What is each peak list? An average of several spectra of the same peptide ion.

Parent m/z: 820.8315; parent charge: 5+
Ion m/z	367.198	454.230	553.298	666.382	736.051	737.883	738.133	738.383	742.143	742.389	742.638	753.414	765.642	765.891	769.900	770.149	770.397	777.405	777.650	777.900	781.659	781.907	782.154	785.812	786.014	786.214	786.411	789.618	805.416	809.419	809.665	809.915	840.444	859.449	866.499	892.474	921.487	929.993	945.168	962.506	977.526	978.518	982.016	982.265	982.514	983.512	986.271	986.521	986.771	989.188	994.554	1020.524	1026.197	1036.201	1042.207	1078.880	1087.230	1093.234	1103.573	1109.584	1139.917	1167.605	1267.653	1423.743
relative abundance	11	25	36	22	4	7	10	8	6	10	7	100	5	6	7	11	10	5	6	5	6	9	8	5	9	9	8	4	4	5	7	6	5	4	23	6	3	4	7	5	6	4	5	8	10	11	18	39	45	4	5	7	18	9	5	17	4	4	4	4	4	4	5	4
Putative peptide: GLPADIVLSAQDSDVIKTYVALGLGIGLVAEQSSGEQEEK, tentative
Ion assignments: y27^3 at 945.168, y31^3 at 1078.880, y39^5 at 809.419, b5 at 454.230, b7 at 666.382, b9 at 866.499, b13 at 1267.653

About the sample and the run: The specimen is from Escherichia coli. Dissociation method: HCD.